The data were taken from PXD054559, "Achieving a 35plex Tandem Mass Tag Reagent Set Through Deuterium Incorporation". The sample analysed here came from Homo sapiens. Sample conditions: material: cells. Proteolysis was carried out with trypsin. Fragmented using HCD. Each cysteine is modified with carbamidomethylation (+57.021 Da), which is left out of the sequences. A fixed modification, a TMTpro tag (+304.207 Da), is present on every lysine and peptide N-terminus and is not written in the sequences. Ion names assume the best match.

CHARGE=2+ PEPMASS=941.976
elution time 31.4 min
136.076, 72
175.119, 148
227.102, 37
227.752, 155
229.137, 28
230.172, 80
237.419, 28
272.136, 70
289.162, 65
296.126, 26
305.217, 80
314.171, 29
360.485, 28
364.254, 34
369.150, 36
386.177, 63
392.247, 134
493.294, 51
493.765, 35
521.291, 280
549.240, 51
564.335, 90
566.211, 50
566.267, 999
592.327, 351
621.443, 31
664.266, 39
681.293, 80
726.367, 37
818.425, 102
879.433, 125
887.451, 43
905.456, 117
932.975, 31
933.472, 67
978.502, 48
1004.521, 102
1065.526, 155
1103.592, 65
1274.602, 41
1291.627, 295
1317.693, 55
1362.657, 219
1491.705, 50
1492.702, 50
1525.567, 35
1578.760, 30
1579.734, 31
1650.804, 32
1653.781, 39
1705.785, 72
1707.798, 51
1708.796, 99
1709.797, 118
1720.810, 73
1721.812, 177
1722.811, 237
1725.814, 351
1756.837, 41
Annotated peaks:
m/z 175.119: y1 +R
m/z 289.162: y2 +N
m/z 566.267: y4 +YN
m/z 681.293: y5 +D
m/z 879.433: y7 +VV
m/z 978.502: y8 +V
m/z 1065.526: y9 +S
m/z 1291.627: y11 +PE
m/z 1362.657: y12 +A
m/z 1491.705: y13 +E
m/z 392.247: b1 +S
m/z 521.291: b2 +E
m/z 592.327: b3 +A
m/z 818.425: b5 +PE
m/z 905.456: b6 +S
m/z 1004.521: b7 +V
m/z 1103.592: b8 +V
m/z 1317.693: b10 +VD
m/z 272.136: y2-NH3
m/z 386.177: y3-NH3
m/z 549.240: y4-NH3
m/z 664.266: y5-NH3
m/z 1274.602: y11-NH3
m/z 887.451: b6-H2O
m/z 364.254: a1
m/z 493.294: a2
m/z 564.335: a3
m/z 932.975: precursor-H2O^2+
m/z 933.472: precursor-NH3^2+
m/z 227.102: internal PE
m/z 314.171: internal VVD
m/z 136.076: imm(Y)
m/z 305.217: whole tag
m/z 1492.702: y13 iso1
Likeliest peptide: SEAPESVVVDYNNR (0.99)
Modified residues: only the fixed ones
Chemical formula: C74[13C]7H128N20[15N]2O29
Calculated monoisotopic mass: 1881.9393 Da
Matched intensity: 69%
Protein match: Zinc finger and BTB domain-containing protein 10 (ZBTB10, Q96DT7)
Position in protein: 469-482
Species: Homo sapiens
Neutral mass: 1881.937 Da
Order not fixed by the main ion series: P4-E5, Y11-N12